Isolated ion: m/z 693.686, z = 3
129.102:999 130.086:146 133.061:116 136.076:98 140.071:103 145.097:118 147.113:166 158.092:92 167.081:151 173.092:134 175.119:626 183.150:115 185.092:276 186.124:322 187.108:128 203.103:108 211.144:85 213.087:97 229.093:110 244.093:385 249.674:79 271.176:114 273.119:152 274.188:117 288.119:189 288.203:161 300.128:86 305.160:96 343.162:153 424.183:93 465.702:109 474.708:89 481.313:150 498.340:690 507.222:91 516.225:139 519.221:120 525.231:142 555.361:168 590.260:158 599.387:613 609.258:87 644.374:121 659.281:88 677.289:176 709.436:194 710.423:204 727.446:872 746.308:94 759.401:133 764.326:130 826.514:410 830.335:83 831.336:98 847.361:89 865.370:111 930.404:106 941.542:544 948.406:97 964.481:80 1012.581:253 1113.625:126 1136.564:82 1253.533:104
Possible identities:
1) KNM[Oxidation]EASSTTTADVQTPILR (prob. 99%)
Monoisotopic mass: 2078.0314 Da; Matched intensity: 63%; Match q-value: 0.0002
Annotated peaks: 727.446 y6 | 498.340 y4 | 175.119 y1 | 599.387 y5 | 941.542 y8 | 826.514 y7 | 185.092 internal-TT-H2O | 1012.581 y9 | 710.423 y6-NH3 | 709.436 y6-H2O | 288.119 internal-EAS | 677.289 b6 | 288.203 y2 | 590.260 b5 | 343.162 internal-DVQ | 481.313 y4-NH3 | 525.231 b10-H2O++ | 173.092 internal-TA | 764.326 b7 | 1113.625 y10 | 519.221 b4 | 145.097 internal-TA-CO | 183.150 internal-PI-CO | 271.176 y2-NH3 | 865.370 b8 | 203.103 internal-TT | 1253.533 b12 | 948.406 b9-H2O | 746.308 b7-H2O | 424.183 b8-H2O++ | 158.092 y1-NH3 | 474.708 b9-H2O++ | 847.361 b8-H2O | 659.281 b6-H2O | 211.144 internal-PI | 249.674 y4++

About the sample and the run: Protease: trypsin. MS used: Q Exactive.